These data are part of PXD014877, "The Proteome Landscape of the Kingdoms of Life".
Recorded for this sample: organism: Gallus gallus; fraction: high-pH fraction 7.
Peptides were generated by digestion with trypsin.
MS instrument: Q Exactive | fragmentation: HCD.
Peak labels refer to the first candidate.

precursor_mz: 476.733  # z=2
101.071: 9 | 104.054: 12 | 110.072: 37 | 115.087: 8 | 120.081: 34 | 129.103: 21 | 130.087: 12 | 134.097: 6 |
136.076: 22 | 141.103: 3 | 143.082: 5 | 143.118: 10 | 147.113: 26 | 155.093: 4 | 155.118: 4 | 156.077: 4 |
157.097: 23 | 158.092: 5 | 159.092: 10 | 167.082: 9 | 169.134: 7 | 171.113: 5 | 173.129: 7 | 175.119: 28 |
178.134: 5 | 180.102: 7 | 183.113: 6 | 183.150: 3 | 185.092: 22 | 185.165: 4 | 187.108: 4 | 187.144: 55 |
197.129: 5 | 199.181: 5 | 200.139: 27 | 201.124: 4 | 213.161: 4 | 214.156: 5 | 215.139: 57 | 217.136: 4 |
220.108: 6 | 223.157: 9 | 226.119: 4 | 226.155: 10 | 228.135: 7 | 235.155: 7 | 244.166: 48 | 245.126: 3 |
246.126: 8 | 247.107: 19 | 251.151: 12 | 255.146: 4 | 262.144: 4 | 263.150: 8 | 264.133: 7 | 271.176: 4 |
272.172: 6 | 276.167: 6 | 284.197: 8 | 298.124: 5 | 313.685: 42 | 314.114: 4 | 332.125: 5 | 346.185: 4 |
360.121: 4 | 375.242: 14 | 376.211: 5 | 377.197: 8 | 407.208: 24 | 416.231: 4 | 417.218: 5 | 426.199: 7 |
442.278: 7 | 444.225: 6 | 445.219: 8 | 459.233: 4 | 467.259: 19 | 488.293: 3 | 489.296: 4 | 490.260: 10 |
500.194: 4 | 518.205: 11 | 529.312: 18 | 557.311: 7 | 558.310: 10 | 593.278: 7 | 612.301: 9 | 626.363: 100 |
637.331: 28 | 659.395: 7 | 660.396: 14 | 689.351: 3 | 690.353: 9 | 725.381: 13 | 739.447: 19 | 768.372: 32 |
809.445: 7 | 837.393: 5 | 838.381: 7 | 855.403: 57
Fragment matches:
175.12 y1 +R
490.26 y4 +DIS
637.33 y5 +F
768.37 y6 +M
855.40 y7 +S
185.09 b2 +PS
158.09 y1-17
245.13 y2-17
837.39 y7-18
838.38 y7-17
167.08 b2-18
298.12 b3-18
157.10 a2
104.05 imm. M
120.08 imm. F
Putative peptide: PSMFDISR
Certainty: 0.99
PTMs: none | Formula: C41H65N11O13S | Monoisotopic mass: 951.4484 Da | Matched intensity: 22% | Neutral mass: 951.451 Da | Residues the ladder does not order: D5-S7